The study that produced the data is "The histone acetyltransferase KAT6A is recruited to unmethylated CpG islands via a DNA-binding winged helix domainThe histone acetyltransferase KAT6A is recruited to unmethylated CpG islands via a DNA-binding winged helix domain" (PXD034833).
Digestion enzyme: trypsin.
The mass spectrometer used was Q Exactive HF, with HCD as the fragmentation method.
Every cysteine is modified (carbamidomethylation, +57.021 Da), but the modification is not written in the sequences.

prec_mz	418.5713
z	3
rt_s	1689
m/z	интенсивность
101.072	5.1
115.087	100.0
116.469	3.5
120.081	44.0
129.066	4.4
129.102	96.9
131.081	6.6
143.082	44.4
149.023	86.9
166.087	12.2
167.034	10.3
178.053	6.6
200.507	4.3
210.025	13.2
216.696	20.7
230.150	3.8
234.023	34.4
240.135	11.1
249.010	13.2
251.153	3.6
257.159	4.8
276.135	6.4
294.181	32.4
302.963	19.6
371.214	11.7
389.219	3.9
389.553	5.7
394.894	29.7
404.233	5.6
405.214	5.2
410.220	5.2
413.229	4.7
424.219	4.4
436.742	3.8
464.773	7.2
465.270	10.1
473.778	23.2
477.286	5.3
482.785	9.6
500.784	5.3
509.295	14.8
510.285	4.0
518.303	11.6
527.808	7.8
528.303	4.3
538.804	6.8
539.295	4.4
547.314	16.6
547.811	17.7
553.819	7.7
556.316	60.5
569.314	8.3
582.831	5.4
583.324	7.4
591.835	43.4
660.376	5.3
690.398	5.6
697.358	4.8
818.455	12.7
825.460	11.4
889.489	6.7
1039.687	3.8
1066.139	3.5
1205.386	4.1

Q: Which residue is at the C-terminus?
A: Phenylalanine [F].

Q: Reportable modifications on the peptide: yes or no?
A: No reportable modification.

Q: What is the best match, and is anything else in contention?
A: AAGTKKQFQKF - 0.99

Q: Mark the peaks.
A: 101.072 -> immonium Q, 115.087 -> a2, 120.081 -> immonium F, 129.066 -> int(AG), 143.082 -> b2, 166.087 -> y1, 230.150 -> int(TK), 257.159 -> int(KQ), 276.135 -> int(QF), 294.181 -> y2, 371.214 -> y9³⁺, 394.894 -> y10³⁺, 405.214 -> y3-NH3, 413.229 -> y6²⁺, 477.286 -> y7²⁺, 527.808 -> y8²⁺, 547.314 -> y9-H2O²⁺, 547.811 -> y9-H2O²⁺ 13C, 556.316 -> y9²⁺, 569.314 -> y4, 582.831 -> y10-H2O²⁺, 583.324 -> y10-NH3²⁺, 591.835 -> y10²⁺, 697.358 -> y5, 825.460 -> y6